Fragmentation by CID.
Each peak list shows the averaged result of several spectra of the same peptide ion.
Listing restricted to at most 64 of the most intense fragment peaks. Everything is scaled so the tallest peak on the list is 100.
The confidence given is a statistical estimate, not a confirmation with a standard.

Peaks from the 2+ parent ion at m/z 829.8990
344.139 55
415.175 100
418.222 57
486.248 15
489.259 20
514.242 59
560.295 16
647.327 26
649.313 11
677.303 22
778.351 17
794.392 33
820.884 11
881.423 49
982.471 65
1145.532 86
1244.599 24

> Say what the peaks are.
344.139,b3
415.175,b4
418.222,y4
486.248,a5
489.259,y5
514.242,b5
560.295,y6
647.327,y7
649.313,y13-H2O(2+)
677.303,b6
778.351,b7
794.392,y8
820.884,parent-H2O(2+)
881.423,y9
982.471,y10
1145.532,y11
1244.599,y12

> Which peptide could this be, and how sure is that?
DDLAVYTSFSAAPSSK
Certainty: secure, 99%
Lower-ranked matches: nothing close

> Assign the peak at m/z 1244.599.
The peak at m/z 1244.599 is y12: the last 12 residues (VYTSFSAAPSSK), charge 1+.

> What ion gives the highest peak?
At m/z 415.175 the ion is b4, which denotes the first 4 residues (DDLA), charge 1+.

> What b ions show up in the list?
b3, b4, b5, b6 and b7.